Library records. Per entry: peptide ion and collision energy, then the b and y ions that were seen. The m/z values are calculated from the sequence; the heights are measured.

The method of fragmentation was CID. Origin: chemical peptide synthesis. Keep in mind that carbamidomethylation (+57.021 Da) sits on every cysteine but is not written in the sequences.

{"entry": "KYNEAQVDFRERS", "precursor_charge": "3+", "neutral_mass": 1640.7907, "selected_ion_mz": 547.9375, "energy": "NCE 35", "peaks": [[262.151,1.9,"y2"],[268.129,0.1,"b4++"],[274.151,1.5,"y4++"],[292.166,1.0,"b2"],[347.685,95.5,"y5++"],[367.677,0.1,"b6++"],[391.194,0.9,"y3"],[405.199,1.1,"y6++"],[406.208,0.3,"b3"],[454.733,0.3,"y7++"],[535.251,1.5,"b4"],[548.259,0.1,"b9++"],[554.281,3.1,"y9++"],[606.288,0.8,"b5"],[618.802,6.0,"y10++"],[626.309,0.3,"b10++"],[675.823,39.6,"y11++"],[690.831,1.7,"b11++"],[694.363,3.3,"y5"],[734.347,1.6,"b6"],[757.355,100.0,"y12++"],[768.881,0.4,"b12++"],[809.390,0.3,"y6"],[833.415,0.4,"b7"],[948.442,22.9,"b8"],[1095.510,0.1,"b9"],[1380.654,0.1,"b11"]]}

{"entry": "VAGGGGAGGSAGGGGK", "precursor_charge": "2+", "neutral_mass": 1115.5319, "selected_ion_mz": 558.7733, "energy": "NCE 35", "peaks": [[228.134,0.9,"b3"],[318.177,3.6,"y4"],[342.177,3.1,"b5"],[359.678,1.3,"y10++"],[375.199,11.1,"y5"],[399.199,1.3,"b6"],[445.210,1.0,"y13++"],[470.236,21.1,"b7"],[473.720,100.0,"y14++"],[509.239,26.6,"y15++"],[527.257,13.7,"b8"],[533.268,16.0,"y7"],[590.289,15.3,"y8"],[647.311,54.0,"y9"],[671.311,1.5,"b10"],[718.348,15.2,"y10"],[775.369,12.9,"y11"],[799.369,3.0,"b12"],[832.391,19.8,"y12"],[889.412,9.2,"y13"],[946.434,12.9,"y14"],[1017.471,1.3,"y15"]]}

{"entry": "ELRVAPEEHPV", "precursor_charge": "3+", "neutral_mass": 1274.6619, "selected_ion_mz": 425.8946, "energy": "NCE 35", "peaks": [[200.121,0.1,"b3++"],[215.139,1.1,"y2"],[241.124,0.3,"y4++"],[243.134,0.2,"b2"],[249.655,0.1,"b4++"],[285.174,2.5,"b5++"],[305.645,0.1,"y5++"],[333.700,0.8,"b6++"],[352.198,0.6,"y3"],[354.172,100.0,"y6++"],[389.690,8.7,"y7++"],[398.222,1.7,"b7++"],[399.235,0.3,"b3"],[439.224,0.1,"y8++"],[462.743,0.1,"b8++"],[481.241,10.3,"y4"],[498.303,0.2,"b4"],[517.275,1.2,"y9++"],[531.272,0.7,"b9++"],[569.341,4.0,"b5"],[573.817,0.2,"y10++"],[579.799,0.5,"b10++"],[610.283,5.3,"y5"],[666.393,0.1,"b6"],[707.336,22.0,"y6"],[778.373,0.2,"y7"],[795.436,0.1,"b7"],[877.441,0.1,"y8"]]}